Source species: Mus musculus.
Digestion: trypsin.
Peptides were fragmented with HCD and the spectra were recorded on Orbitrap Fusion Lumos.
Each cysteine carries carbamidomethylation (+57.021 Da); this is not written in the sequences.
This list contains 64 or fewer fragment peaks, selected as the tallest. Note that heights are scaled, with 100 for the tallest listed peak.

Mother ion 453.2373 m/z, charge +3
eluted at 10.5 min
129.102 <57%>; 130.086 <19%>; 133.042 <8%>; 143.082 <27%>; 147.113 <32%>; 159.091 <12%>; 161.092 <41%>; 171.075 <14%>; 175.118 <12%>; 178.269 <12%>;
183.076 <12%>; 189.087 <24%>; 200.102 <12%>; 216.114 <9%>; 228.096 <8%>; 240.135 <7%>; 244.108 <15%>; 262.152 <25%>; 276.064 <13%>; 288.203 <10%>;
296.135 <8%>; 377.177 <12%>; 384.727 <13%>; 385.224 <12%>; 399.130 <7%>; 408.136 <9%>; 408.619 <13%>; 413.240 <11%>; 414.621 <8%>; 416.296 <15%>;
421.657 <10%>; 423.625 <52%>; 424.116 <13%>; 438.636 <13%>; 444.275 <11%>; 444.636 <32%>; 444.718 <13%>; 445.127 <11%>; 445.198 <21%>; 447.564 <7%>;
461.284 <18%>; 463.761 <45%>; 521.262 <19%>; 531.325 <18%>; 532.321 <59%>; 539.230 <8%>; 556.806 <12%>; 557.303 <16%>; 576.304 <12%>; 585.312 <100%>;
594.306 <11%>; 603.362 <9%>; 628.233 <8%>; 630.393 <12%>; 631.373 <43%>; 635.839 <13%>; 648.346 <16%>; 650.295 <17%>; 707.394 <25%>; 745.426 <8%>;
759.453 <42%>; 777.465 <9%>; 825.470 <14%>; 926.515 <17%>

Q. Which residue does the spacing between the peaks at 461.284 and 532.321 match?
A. The gap is 71.037, which matches alanine (A), residue mass 71.037.

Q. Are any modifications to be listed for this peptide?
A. No, none to report.

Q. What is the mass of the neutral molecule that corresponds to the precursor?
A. 1356.690 Da, the result of (m/z minus 1.00728) times 3.

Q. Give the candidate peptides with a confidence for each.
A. STGWTGHVAGTRK, 99%

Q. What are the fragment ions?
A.
m/z 147.11: y1
m/z 461.28: y4
m/z 532.32: y5
m/z 384.73: y7^2
m/z 825.47: y8
m/z 413.24: y8^2
m/z 926.52: y9
m/z 463.76: y9^2
m/z 556.81: y10^2
m/z 585.31: y11^2
m/z 635.84: y12^2
m/z 189.09: b2
m/z 129.10: y1-H2O
m/z 130.09: y1-NH3
m/z 576.30: y11-H2O^2
m/z 171.08: b2-H2O
m/z 228.10: b3-H2O
m/z 161.09: a2
m/z 447.56: parent-NH3^3
m/z 296.14: internal-TGH
m/z 159.09: immonium W
m/z 557.30: y10^2+i
Looks chimeric with: CDVDIRK (2+), giving b2 276.06, y3 416.30, y4 531.33, y5 630.39, y6 745.43